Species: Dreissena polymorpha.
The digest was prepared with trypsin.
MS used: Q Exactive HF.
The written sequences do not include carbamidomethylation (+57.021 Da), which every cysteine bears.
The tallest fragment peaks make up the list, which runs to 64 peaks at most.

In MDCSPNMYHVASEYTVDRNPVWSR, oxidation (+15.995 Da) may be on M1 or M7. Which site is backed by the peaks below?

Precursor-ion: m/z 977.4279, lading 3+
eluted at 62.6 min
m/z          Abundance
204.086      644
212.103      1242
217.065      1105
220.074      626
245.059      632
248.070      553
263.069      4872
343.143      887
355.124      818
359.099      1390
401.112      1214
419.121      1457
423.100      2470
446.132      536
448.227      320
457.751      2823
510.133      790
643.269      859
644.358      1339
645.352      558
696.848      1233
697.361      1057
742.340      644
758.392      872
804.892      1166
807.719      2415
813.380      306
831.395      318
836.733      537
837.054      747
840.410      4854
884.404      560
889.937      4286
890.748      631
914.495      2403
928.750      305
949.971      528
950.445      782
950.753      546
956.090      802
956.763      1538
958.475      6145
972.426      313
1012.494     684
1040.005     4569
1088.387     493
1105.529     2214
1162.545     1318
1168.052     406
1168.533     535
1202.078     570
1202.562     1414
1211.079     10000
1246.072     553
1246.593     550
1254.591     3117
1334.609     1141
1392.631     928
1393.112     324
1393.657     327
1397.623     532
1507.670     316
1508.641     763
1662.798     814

The site is M1: M[+15.9949]DCSPNMYHVASEYTVDRNPVWSR. A fit to b2 at 263.069, y20(2+) at 1211.079 and y21(2+) at 1254.591 is obtained with M1 and not with M7.

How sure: 99%
Ion assignments: 448.227 y3 +WSR, 644.358 y5 +PV, 758.392 y6 +N, 914.495 y7 +R, 457.751 y7(2+), 696.848 y11(2+), 804.892 y13(2+) +SE, 840.410 y14(2+) +A, 889.937 y15(2+) +V, 958.475 y16(2+) +H, 1040.005 y17(2+) +Y, 1105.529 y18(2+) +M, 1162.545 y19(2+) +N, 1211.079 y20(2+) +P, 1254.591 y21(2+) +S, 836.733 y21(3+), 1334.609 y22(2+) +C, 263.069 b2 +M[+15.9949]D, 423.100 b3 +C, 510.133 b4 +S, 1012.494 y8-17, 1662.798 y14-17, 831.395 y14-18(2+), 949.971 y16-17(2+), 1202.078 y20-18(2+), 1202.562 y20-17(2+), 1246.072 y21-17(2+), 245.059 b2-18, 359.099 b3-64, 446.132 b4-64, 1088.387 b9-64, 956.090 parent-64(3+), 212.103 int PN, 220.074 int CS-28, 248.070 int CS, 343.143 int PNM, 643.269 int PNMYH